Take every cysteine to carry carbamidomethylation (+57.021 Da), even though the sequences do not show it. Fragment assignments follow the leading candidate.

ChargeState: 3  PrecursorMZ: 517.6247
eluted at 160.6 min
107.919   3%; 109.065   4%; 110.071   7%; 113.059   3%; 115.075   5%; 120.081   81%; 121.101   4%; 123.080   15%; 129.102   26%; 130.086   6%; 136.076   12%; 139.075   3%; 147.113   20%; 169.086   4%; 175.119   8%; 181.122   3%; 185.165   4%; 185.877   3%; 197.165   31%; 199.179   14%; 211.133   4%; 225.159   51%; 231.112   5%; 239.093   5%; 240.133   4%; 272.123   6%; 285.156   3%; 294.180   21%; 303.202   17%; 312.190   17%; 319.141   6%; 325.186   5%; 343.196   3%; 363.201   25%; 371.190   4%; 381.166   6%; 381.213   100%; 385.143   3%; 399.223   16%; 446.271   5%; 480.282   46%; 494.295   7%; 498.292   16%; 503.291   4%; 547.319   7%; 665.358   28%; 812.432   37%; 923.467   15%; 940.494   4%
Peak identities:
m/z 120.081: imm F
m/z 129.102: y1-H2O
m/z 130.086: y1-NH3
m/z 147.113: y1
m/z 197.165: a2
m/z 225.159: b2
m/z 285.156: int. GNI
m/z 294.180: y2
m/z 312.190: b3
m/z 319.141: int. FGN
m/z 363.201: y3-H2O
m/z 381.213: y3
m/z 399.223: b4
m/z 480.282: b5-H2O
m/z 494.295: y4
m/z 498.292: b5
m/z 665.358: y6
m/z 812.432: y7
m/z 923.467: y8-NH3
m/z 940.494: y8
Call: [+26.0157]-VVSSVLQFGNISFK
Confidence: high
Share of listed intensity explained: 77%; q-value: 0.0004; Organism: Mus musculus; Order not shown by the fragments: V1-V2, G9-N10

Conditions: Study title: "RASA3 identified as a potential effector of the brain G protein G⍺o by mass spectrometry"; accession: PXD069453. The sample under study is from Mus musculus. The sample: material: whole brain lysate immunoprecipitate; treatment: anti-Gαo IP, GDP; dose: 100 µM nucleotide; extract: gel plug in-gel tryptic digest. The protease here was trypsin. Run on Q Exactive Plus, fragmented with HCD.